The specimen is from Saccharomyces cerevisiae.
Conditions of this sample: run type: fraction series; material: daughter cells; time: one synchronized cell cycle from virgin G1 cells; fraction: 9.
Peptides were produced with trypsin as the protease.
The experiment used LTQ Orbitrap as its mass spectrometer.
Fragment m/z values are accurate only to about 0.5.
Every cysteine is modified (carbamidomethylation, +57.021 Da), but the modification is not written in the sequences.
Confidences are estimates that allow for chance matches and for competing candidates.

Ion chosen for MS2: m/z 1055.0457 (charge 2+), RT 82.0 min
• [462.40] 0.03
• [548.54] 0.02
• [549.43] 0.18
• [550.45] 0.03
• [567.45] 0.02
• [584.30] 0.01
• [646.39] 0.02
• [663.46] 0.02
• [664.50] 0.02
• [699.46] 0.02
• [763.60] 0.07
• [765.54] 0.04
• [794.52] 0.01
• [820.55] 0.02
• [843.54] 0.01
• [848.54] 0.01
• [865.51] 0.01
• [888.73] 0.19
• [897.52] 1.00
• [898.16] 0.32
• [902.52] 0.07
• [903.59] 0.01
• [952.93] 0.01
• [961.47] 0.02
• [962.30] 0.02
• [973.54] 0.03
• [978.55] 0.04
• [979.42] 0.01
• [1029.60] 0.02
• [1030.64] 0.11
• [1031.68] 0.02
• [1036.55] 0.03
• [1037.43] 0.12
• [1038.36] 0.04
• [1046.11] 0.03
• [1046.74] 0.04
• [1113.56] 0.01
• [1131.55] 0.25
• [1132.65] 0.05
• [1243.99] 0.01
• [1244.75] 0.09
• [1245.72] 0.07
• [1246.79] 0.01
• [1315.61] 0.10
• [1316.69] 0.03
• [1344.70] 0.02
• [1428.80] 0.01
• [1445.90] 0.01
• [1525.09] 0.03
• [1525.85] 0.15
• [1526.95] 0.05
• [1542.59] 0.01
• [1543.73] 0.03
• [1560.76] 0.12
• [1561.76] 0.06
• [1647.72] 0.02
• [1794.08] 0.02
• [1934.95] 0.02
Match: WEPGNPIAITGAHTDSPALR(+6) 99%
Chemical formula: C87[13C]6H143N27O29
Mass error: +1.1 ppm
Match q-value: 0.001
Source protein: Aspartyl aminopeptidase 4 (APE4, P38821)
Protein positions: 85-104
Organism: Saccharomyces cerevisiae
Neutral mass: 2108.077 Da
Order not fixed by the main ion series: W1-E2, P3-G4, P6-I7, P17-R20
Peaks accounted for:
* 462.40 = y4
* 549.43 = y5
* 664.50 = y6
* 765.54 = y7
* 902.52 = y8
* 973.54 = y9
* 1030.64 = y10
* 1131.55 = y11
* 1244.75 = y12
* 1315.61 = y13
* 1525.85 = y15
* 763.60 = y15²⁺
* 820.55 = y16²⁺
* 897.52 = y18²⁺
* 584.30 = b5
* 865.51 = b8
* 978.55 = b9
* 1344.70 = b13
* 1560.76 = b15
* 646.39 = y6-H2O
* 888.73 = y18-H2O²⁺
* 663.46 = b6-H2O
* 961.47 = b9-NH3
* 1543.73 = b15-NH3
* 1046.11 = prec-H2O²⁺
* 550.45 = y5 M+1
* 903.59 = y8 M+1
* 962.30 = b9-NH3 M+1
* 979.42 = b9 M+1
* 1031.68 = y10 M+1
* 1132.65 = y11 M+1
* 1245.72 = y12 M+1
* 1526.95 = y15 M+1
* 1561.76 = b15 M+1